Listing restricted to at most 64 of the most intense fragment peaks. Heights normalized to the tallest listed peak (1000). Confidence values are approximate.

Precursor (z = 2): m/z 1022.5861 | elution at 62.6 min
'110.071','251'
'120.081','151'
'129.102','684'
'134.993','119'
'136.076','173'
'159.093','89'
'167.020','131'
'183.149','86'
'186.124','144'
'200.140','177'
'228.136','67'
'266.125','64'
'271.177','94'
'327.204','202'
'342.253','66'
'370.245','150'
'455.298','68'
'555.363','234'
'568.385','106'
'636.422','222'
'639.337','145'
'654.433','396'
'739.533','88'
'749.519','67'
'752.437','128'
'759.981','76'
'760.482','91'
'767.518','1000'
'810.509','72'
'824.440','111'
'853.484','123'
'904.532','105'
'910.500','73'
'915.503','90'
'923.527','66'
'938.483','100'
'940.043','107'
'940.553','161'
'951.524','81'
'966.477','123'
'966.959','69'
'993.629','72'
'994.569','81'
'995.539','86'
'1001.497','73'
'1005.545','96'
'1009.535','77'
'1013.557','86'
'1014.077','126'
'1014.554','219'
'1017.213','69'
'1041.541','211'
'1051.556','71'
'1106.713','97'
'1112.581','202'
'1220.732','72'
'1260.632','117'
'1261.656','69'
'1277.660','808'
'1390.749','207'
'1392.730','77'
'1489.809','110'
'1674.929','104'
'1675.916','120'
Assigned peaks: {"824.44": "y8", "938.48": "y9 +N", "1051.56": "y10 +L", "1277.66": "y12 +PE", "639.34": "y12 2+", "1390.75": "y13 +I", "1489.81": "y14 +V", "1674.93": "y16 +GK", "200.14": "b2 +AK", "271.18": "b3 +A", "370.25": "b4 +V", "555.36": "b6 +GK", "654.43": "b7 +V", "767.52": "b8 +I", "1106.71": "b11 +PEL", "1220.73": "b12 +N", "759.98": "b15 2+ +GKL", "810.51": "b16 2+ +T", "904.53": "b18 2+ +GM", "940.04": "b19 2+ +A", "1260.63": "y12-NH3", "636.42": "b7-H2O", "342.25": "a4", "1014.08": "prec-NH3 2+", "186.12": "internal GK", "228.14": "internal LN", "120.08": "immonium F", "760.48": "b15 2+ M+1"}
Proposed peptide: AKAVGKVIPELNGKLTGMAF [about even]; AKAVGKVLPELNGKLTGMAF [about even]

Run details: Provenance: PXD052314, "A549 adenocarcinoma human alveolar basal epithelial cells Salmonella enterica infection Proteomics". Species listed for the study: Escherichia coli and Homo sapiens. Recorded for this sample: strain: A549; material: cells. Which protease was used? None; the peptides were measured undigested. Tandem mass spectra were obtained on Orbitrap Exploris 480 by means of HCD fragmentation.